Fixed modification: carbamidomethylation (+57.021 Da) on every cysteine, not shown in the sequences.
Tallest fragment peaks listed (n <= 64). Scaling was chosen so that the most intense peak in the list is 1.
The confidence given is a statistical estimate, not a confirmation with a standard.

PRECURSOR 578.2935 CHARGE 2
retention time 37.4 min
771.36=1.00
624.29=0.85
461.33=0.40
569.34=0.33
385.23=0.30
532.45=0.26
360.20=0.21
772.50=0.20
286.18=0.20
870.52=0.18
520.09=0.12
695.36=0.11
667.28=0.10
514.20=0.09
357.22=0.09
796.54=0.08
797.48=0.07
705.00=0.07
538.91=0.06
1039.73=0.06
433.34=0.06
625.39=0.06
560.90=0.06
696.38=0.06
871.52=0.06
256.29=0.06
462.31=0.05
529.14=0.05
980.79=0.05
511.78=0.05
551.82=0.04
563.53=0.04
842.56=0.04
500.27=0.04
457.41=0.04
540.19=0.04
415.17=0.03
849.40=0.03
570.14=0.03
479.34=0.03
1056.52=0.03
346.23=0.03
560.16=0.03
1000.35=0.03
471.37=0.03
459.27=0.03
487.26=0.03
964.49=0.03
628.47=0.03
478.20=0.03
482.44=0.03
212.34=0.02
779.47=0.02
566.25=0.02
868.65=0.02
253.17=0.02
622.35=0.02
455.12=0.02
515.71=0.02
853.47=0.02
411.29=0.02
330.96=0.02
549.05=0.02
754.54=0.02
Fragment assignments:
360.20  y3 +ANR
461.33  y4 +T
624.29  y5 +Y
771.36  y6 +F
870.52  y7 +V
500.27  y8++ +E
1056.52  y9 +G
286.18  b3 +VGE
385.23  b4 +V
532.45  b5 +F
695.36  b6 +Y
796.54  b7 +T
853.47  y7-NH3
514.20  b5-H2O
849.40  b8-H2O
964.49  b9-NH3
357.22  a4
667.28  a6
569.34  p-H2O++
462.31  y4 13C
625.39  y5 13C
696.38  b6 13C
772.50  y6 13C
871.52  y7 13C
Leading candidate: VGEVFYTANR
Estimated confidence: 0.99
Modified residues: none
Molecular formula: C52H78N14O16
Calculated mass: 1154.5720 Da
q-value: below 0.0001
Taxon: Canis lupus
Precursor neutral mass: 1154.572 Da
Order not fixed by the main ion series: A8-R10

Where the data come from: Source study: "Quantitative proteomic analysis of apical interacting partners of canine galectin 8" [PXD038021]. The specimen is from Canis lupus familiaris. The sample: treatment: GST-galectin 8 pull-down; extract: apical biotinylation and two-step affinity purification. Proteolytic enzyme: trypsin. The mass spectrometer used was LTQ Orbitrap Elite, with CID as the fragmentation method. Fragment masses are of low resolution, good to about 0.5 m/z.